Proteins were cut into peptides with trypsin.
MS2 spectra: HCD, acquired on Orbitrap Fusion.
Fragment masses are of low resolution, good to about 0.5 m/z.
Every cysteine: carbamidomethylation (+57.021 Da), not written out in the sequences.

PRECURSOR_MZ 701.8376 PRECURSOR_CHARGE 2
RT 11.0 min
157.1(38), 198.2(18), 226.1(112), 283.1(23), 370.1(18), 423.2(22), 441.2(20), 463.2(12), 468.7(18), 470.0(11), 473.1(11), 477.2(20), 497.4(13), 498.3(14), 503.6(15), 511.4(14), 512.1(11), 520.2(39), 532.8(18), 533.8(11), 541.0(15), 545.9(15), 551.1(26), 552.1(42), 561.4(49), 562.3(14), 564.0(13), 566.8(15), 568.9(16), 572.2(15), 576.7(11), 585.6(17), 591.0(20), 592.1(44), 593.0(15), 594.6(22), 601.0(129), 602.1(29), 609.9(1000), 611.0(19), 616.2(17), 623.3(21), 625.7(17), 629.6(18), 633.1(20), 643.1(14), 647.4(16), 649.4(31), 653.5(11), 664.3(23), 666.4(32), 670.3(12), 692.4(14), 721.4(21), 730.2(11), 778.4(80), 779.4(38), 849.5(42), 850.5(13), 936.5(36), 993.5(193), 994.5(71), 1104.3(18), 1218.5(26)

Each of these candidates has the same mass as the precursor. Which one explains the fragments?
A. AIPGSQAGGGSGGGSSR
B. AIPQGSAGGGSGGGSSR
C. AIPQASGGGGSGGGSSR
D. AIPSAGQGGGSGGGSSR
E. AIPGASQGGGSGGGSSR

Option B, AIPQGSAGGGSGGGSSR.

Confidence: 0.99
Fragment assignments: 520.2 -> y6, 849.5 -> y11, 936.5 -> y12, 993.5 -> y13, 561.4 -> y14²⁺, 1218.5 -> y15, 609.9 -> y15²⁺, 666.4 -> y16²⁺, 601.0 -> y15-H2O²⁺, 850.5 -> y11 13C, 994.5 -> y13 13C